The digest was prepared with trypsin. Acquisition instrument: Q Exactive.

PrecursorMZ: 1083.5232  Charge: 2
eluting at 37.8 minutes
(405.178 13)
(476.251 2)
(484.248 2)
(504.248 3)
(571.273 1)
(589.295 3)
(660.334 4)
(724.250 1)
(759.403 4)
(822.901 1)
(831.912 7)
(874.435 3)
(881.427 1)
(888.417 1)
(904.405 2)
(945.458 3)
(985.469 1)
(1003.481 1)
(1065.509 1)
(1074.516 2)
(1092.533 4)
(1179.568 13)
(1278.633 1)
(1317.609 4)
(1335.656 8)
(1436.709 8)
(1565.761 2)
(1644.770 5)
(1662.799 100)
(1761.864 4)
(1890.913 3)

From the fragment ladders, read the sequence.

At charge 2+, a precursor m/z of 1083.5232 gives a neutral mass of 2165.032 Da.

y ladder, read from the C-terminal end, beginning with water plus a proton (19.018):
y? 589.295: +570.277 = an open gap
y? 660.334: +71.039 = A
y? 759.403: +99.069 = V
y? 874.435: +115.032 = D
y? 945.458: +71.023 = A
y? 1092.533: +147.075 = F
y? 1179.568: +87.035 = S
y? 1278.633: +99.065 = V
y? 1335.656: +57.023 = G
y? 1436.709: +101.053 = T
y? 1565.761: +129.052 = E
y? 1662.799: +97.038 = P
y? 1761.864: +99.065 = V
y? 1890.913: +129.049 = E
From: last y ion; to: whole peptide (MH+); difference: 275.13 = a gap that could be F + Q, or K + M(+15.99)

The b-ion series, read from the N-terminus, with a start of 1.007 (one proton):
b? 405.178: +404.171 = an open gap
b? 504.248: +99.070 = V
b? 888.417: +384.169 = an open gap
b? 1074.516: +186.099 = a gap that could be W, or S + V

From these steps alone: [gap 275.13]EVPETGVSFADVA[gap 570.277].

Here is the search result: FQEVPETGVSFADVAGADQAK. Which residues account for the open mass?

- FQ: calculated 275.127, observed 275.13
- GADQAK: calculated 570.276, observed 570.277
The peptide's calculated mass is 2165.028 Da.

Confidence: 0.99
Peaks accounted for: 1662.799 is y17 | 1179.568 is y12 | 405.178 is b3 | 1436.709 is y15 | 1335.656 is y14 | 831.912 is y17 2+ | 1644.770 is y17-H2O | 660.334 is y7 | 1761.864 is y18 | 759.403 is y8 | 1092.533 is y11 | 1890.913 is y19 | 945.458 is y10 | 504.248 is b4 | 589.295 is y6 | 874.435 is y9 | 1565.761 is y16 | 1074.516 is b10 | 476.251 is a4 | 822.901 is y17-H2O 2+ | 1278.633 is y13 | 888.417 is b8 | 571.273 is internal PETGVS | 881.427 is y18 2+